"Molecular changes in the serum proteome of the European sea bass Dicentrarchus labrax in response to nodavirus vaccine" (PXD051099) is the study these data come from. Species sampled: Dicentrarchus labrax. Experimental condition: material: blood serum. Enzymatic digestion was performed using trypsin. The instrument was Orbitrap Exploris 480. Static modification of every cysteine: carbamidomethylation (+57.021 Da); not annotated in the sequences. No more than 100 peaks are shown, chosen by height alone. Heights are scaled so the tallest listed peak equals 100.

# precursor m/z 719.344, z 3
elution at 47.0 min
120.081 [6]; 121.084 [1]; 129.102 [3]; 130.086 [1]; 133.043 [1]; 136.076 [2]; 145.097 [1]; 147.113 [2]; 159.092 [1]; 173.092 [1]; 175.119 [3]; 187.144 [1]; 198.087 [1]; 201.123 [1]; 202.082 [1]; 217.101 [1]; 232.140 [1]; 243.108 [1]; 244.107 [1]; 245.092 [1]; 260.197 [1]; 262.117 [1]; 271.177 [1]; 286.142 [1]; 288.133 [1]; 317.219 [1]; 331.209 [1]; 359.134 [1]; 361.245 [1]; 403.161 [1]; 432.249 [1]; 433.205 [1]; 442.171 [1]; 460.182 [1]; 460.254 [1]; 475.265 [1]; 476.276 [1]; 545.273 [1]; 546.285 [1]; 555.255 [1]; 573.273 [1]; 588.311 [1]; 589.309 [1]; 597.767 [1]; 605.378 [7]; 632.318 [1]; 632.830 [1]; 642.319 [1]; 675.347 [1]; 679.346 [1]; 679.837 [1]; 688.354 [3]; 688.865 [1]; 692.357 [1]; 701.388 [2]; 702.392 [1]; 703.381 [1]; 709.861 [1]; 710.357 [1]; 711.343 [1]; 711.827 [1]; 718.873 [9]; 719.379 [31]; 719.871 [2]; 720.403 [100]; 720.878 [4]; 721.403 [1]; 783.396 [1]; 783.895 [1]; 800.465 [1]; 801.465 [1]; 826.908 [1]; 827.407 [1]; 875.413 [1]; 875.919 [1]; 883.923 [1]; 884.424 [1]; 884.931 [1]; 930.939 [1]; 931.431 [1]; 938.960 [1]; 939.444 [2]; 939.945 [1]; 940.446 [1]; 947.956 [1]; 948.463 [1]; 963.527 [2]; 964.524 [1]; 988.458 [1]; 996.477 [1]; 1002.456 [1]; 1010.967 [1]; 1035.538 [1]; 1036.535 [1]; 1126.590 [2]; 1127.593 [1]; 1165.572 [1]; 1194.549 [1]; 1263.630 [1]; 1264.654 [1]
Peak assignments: 120.08 = Imm-F, 121.08 = Imm-F isotope, 136.08 = Imm-Y, 175.12 = y1, 232.14 = y2, 244.11 = b2-18, 245.09 = b2-17, 262.12 = b2, 286.14 = y5-17^2, 331.21 = y3, 460.25 = y4, 588.31 = y5, 589.31 = y5 isotope, 632.32 = y10^2, 701.39 = y6, 702.39 = y6 isotope, 783.40 = y13^2, 783.90 = y13^2 isotope, 800.47 = y7, 801.47 = y7 isotope, 826.91 = y14^2, 827.41 = y14^2 isotope, 875.41 = y15-17^2, 875.92 = y15-17^2 isotope, 883.92 = y15^2, 884.42 = y15^2 isotope, 884.93 = y15^2 2nd isotope, 938.96 = y16-18^2, 939.44 = y16-17^2, 939.95 = y16-17^2 isotope, 940.45 = y16-17^2 2nd isotope, 947.96 = y16^2, 948.46 = y16^2 isotope, 963.53 = y8, 964.52 = y8 isotope, 996.48 = y17-17^2, 1126.59 = y9, 1127.59 = y9 isotope, 1263.63 = y10
Best candidate: FNQNSSNTHYYVLQEVGR 99%
Formula: C94H138N28O31; Theoretical neutral mass: 2155.0083 Da; Bonds covered: 14 of 17; From protein: Cystatin fetuin-A-type domain-containing protein (ahsg1, A0A8P4FWC9); Order not fixed by the main ion series: F1-N2, S6-T8